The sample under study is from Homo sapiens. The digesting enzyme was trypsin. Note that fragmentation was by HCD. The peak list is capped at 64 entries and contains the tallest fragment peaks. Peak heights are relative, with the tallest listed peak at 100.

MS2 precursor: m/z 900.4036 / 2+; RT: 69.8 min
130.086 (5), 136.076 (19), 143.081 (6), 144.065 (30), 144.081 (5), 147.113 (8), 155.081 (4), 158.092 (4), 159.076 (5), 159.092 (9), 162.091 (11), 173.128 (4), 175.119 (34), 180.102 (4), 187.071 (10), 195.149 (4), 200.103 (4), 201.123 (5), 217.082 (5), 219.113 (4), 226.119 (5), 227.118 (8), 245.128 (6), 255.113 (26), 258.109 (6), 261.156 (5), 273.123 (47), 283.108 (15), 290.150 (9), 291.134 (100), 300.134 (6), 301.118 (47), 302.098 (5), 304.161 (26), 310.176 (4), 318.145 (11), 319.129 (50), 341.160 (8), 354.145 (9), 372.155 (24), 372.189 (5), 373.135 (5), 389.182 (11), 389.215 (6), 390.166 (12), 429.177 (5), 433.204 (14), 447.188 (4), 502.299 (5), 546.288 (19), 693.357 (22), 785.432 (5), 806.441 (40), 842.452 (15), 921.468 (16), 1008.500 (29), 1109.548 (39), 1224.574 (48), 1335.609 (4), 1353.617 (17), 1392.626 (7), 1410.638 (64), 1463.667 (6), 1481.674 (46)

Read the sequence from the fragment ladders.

The precursor m/z of 900.4036 at charge 2+ translates to a neutral mass of 1798.793 Da.

The y ladder begins at 19.018 (water plus a proton) and is read from the C-terminus:
y1 175.119: +156.101 = R
y2 304.161: +129.042 = E
y3 433.204: +129.043 = E
y4 546.288: +113.084 = L/I
y5 693.357: +147.069 = F
y6 806.441: +113.084 = L/I
y7 921.468: +115.027 = D
y8 1008.500: +87.032 = S
y9 1109.548: +101.048 = T
y10 1224.574: +115.026 = D
y11 1353.617: +129.043 = E
y12 1410.638: +57.021 = G
y13 1481.674: +71.036 = A
MH+ exceeds the last y ion by 318.13, corresponding to unidentified residues

The b ladder begins at 1.007 (a proton) and is read from the N-terminus:
b? 319.129: +318.122 = unidentified residues
b? 390.166: +71.037 = A
b? 447.188: +57.022 = G

From these steps alone: [gap 318.122]AGEDTSDLFLEER. I and L are not distinguished.

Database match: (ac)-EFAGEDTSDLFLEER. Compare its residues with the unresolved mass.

Gap 318.122 -> (ac)-EF (318.122)
Total: 1798.790 Da calculated, 1798.793 Da from the precursor.

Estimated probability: 0.99
Matched peaks: 144.065: a1, 158.092: y1-NH3, 159.076: internal-GE-CO, 175.119: y1, 187.071: internal-GE, 217.082: internal-DT, 219.113: internal-FA, 258.109: internal-AGE, 291.134: a2, 301.118: b2-H2O, 302.098: internal-GED, 304.161: y2, 319.129: b2, 372.155: b3-H2O, 373.135: internal-AGED, 390.166: b3, 429.177: b4-H2O, 433.204: y3, 447.188: b4, 546.288: y4, 693.357: y5, 806.441: y6, 921.468: y7, 1008.500: y8, 1109.548: y9, 1224.574: y10, 1335.609: y11-H2O, 1353.617: y11, 1392.626: y12-H2O, 1410.638: y12, 1463.667: y13-H2O, 1481.674: y13